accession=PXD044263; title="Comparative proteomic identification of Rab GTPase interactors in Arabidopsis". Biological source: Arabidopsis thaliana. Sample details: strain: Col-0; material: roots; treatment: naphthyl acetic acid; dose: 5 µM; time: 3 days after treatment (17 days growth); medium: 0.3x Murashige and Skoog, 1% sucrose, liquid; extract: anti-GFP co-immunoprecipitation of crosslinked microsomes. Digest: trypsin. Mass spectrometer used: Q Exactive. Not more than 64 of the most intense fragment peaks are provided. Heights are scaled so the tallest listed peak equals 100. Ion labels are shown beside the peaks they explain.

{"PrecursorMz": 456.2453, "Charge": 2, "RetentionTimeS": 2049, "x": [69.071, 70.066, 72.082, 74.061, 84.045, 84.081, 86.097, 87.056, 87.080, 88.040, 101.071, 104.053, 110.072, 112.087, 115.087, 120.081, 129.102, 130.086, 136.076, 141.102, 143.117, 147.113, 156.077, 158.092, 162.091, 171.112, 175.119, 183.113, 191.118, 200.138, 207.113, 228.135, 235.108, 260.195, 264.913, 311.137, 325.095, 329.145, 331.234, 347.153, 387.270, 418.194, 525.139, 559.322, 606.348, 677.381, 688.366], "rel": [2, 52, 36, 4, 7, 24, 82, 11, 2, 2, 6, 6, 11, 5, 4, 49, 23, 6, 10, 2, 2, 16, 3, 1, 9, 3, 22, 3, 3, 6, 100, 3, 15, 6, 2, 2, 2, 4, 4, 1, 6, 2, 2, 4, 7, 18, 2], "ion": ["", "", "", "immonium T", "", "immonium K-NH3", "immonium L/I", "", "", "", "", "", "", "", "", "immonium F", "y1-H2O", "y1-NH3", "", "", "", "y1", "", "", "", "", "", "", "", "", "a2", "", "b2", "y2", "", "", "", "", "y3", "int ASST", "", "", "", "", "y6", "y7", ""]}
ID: SFASSTALK
Match confidence: very high, 99%
PTMs: none
Formula: C40H66N10O14
Theoretical neutral mass: 910.4760 Da
Mass error: +0.1 ppm
Intensity explained: 60%
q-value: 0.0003
Observed mass: 910.476 Da
Order taken from the database: S1-F2, S4-T6